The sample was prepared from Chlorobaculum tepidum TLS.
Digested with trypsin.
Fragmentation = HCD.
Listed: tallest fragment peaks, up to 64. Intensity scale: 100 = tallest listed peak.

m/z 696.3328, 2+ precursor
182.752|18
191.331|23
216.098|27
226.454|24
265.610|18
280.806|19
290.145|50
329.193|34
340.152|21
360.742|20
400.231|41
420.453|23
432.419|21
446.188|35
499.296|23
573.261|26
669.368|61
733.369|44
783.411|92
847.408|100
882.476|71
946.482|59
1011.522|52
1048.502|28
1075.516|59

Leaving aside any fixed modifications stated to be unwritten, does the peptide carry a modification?
Yes, the peptide carries oxidation on M8.

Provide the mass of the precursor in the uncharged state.
It comes to 1390.651 Da, via (m/z − 1.00728) × 2.

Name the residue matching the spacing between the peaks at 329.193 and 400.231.
A gap of 71.038 fits alanine (A), residue mass 71.037.

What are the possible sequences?
1. TSQEVNSM(ox)VAGPR [very high, 99%]

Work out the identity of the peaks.
329.193  y3
400.231  y4
446.188  b4
499.296  y5
669.368  y7-CH4SO
733.369  y7
783.411  y8-CH4SO
847.408  y8
882.476  y9-CH4SO
946.482  y9
1011.522  y10-CH4SO
1075.516  y10

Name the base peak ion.
m/z 847.408 is assigned as y8, that is, the last 8 residues (NSMVAGPR), charge 1+.

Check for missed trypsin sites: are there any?
None.

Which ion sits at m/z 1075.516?
m/z 1075.516 corresponds to y10, i.e. the last 10 residues (EVNSMVAGPR), charge 1+.